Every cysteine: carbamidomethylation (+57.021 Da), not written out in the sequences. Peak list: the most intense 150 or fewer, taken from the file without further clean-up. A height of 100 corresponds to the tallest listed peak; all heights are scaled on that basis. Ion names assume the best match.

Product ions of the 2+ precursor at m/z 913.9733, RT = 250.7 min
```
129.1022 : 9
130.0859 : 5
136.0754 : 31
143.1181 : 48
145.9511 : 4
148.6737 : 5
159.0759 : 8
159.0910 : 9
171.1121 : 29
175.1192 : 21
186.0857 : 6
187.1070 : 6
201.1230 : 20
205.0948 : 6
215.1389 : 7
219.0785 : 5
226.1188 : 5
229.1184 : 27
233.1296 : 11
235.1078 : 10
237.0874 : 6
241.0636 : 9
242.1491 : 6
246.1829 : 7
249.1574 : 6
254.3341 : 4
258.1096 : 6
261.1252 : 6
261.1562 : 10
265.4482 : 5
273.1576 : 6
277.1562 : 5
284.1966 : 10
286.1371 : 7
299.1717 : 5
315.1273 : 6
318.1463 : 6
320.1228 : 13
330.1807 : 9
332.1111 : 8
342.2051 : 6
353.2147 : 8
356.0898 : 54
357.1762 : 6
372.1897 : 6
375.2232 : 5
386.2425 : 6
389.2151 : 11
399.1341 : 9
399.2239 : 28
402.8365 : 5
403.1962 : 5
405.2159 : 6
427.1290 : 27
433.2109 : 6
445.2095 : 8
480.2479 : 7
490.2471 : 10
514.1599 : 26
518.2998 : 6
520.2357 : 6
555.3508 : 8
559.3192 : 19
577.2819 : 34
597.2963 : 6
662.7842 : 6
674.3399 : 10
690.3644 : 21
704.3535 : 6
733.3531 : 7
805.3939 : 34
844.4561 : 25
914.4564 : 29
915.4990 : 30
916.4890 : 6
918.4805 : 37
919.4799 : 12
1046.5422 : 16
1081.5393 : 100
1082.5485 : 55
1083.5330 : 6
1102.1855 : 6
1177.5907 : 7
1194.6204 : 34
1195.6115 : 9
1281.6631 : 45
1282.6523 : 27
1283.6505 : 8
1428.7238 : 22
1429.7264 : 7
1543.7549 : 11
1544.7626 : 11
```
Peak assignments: 246.18 = y2, 375.22 = y3, 490.25 = y4, 577.28 = y5, 690.36 = y6, 805.39 = y7, 918.48 = y8, 1081.54 = y9, 1194.62 = y10, 1281.66 = y11, 1428.72 = y12, 1543.75 = y13, 171.11 = b2, 284.20 = b3, 399.22 = b4, 129.10 = y1-H2O, 130.09 = y1-NH3, 1177.59 = y10-NH3, 143.12 = a2, 201.12 = int SI, 229.12 = int LD, 235.11 = int FS, 249.16 = int IY-CO, 277.16 = int IY, 332.11 = int SDE, 136.08 = immonium Y, 919.48 = y8 13C, 1082.55 = y9 13C, 1429.73 = y12 13C, 1544.76 = y13 13C
Ranked matches: {"GLLDFSIYLDISDEVK": "99%"}
PTMs: none
Intensity explained: 52%
Bonds covered: 13 of 15
Neutral mass: 1825.932 Da

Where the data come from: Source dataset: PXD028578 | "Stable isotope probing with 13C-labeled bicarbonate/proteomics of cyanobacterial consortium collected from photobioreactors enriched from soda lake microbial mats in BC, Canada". The sample comes from Phormidium sp. OSCR. Experimental condition: material: cell pellet; treatment: 13C-bicarbonate (2% 13C); setting: stirred photobioreactor, 16:8 h light:dark. enzyme=trypsin. Tandem mass spectra were obtained on Q Exactive by means of HCD fragmentation.